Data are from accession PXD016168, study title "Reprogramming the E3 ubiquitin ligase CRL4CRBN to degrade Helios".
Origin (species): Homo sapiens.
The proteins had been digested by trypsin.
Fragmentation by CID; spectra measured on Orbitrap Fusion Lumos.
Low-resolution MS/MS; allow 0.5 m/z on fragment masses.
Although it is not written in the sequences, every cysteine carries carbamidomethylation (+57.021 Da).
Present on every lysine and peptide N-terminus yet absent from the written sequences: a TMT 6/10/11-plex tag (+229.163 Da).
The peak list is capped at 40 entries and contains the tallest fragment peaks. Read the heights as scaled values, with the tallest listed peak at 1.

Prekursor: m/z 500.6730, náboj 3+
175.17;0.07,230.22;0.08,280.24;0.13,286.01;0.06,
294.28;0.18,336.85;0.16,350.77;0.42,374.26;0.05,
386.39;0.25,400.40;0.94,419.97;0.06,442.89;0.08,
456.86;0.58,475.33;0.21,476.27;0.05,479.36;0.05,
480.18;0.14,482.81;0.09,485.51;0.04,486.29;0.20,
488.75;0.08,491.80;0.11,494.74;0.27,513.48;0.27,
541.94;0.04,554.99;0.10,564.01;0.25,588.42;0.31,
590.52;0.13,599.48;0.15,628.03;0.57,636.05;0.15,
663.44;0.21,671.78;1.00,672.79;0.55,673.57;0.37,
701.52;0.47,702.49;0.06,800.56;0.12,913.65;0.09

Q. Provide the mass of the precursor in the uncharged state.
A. M = (m/z − 1.00728) × 3 = 1498.997 Da.

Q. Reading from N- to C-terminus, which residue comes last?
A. Arginine (R)

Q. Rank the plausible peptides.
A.
1. KLVIITAGAR 99%

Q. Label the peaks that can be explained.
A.
400.40  b3++
456.86  b4++
628.03  b8++
701.52  y7
588.42  y6
494.74  prec-H2O+++
513.48  b5++
564.01  b6++
475.33  y5
663.44  b9++
294.28  b1++
599.48  b7++
590.52  b7-H2O++
800.56  y8
554.99  b6-H2O++
913.65  y9
175.17  y1
702.49  y7 isotope
476.27  y5 isotope
374.26  y4

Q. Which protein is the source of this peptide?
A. L-lactate dehydrogenase A chain (LDHA, P00338), residues 90 to 99.

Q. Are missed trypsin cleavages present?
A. 1, on the C-terminal side of K1.

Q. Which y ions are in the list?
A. y1, y4, y5, y6, y7, y8 and y9.

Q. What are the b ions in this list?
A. b1, b3, b4, b5, b6, b7, b8 and b9.